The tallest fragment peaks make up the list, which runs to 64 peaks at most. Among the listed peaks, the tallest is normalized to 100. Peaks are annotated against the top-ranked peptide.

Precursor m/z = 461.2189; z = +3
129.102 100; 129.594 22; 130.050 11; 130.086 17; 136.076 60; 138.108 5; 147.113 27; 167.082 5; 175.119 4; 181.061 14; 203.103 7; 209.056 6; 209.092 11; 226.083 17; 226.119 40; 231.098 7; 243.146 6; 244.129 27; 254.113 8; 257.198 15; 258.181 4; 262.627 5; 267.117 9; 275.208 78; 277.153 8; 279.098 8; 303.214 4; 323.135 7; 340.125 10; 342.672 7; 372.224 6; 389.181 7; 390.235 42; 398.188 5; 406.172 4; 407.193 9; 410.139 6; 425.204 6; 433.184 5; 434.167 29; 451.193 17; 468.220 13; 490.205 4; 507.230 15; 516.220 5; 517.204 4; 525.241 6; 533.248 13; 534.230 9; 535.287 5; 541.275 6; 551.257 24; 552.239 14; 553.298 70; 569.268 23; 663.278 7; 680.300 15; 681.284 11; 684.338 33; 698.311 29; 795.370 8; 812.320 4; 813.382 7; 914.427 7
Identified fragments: 147.11 [y1 +K] | 275.21 [y2 +K] | 138.11 [y2^2] | 390.24 [y3 +D] | 553.30 [y4 +Y] | 277.15 [y4^2] | 684.34 [y5 +M] | 342.67 [y5^2] | 813.38 [y6 +E] | 407.19 [y6^2] | 914.43 [y7 +T] | 226.08 [b2 +[Gln->pyro-Glu]-QN] | 340.13 [b3 +N] | 468.22 [b4 +K] | 569.27 [b5 +T] | 698.31 [b6 +E] | 129.10 [y1-H2O] | 130.09 [y1-NH3] | 257.20 [y2-H2O] | 258.18 [y2-NH3] | 129.59 [y2-NH3^2] | 372.22 [y3-H2O] | 535.29 [y4-H2O] | 795.37 [y6-H2O] | 398.19 [y6-H2O^2] | 209.06 [b2-NH3] | 451.19 [b4-NH3] | 551.26 [b5-H2O] | 552.24 [b5-NH3] | 680.30 [b6-H2O] | 681.28 [b6-NH3] | 812.32 [b7-NH3] | 406.17 [b7-H2O^2] | 541.28 [a5] | 203.10 [TE-CO internal] | 231.10 [TE internal] | 243.15 [NK internal] | 244.13 [DK internal] | 279.10 [YD internal] | 410.14 [MYD internal] | 136.08 [Imm-Y]
Rank 1: [Gln->pyro-Glu]-QNNKTEMYDKK (0.99)
PTMs: cyclisation to pyroglutamate on the N-terminus; Elemental formula: C58H92N16O21S; Precursor mass error: +0.4 ppm; Matched intensity: 77%; Bonds covered: 9 of 10; Protein match: Acrosomal protein KIAA1210 (KIAA1210, Q9ULL0); Protein positions: 501-511; Species: Homo sapiens; Measured neutral mass: 1380.635 Da

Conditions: Species: Homo sapiens. Experimental condition: clinical group: histologically normal; time: adult; material: testis; extract: basic reversed-phase peptide fractionation; method: basic reversed-phase fractionation, LTQ Orbitrap Elite; fraction: 10. The protein sample was treated with trypsin for digestion. MS/MS fragmentation: HCD.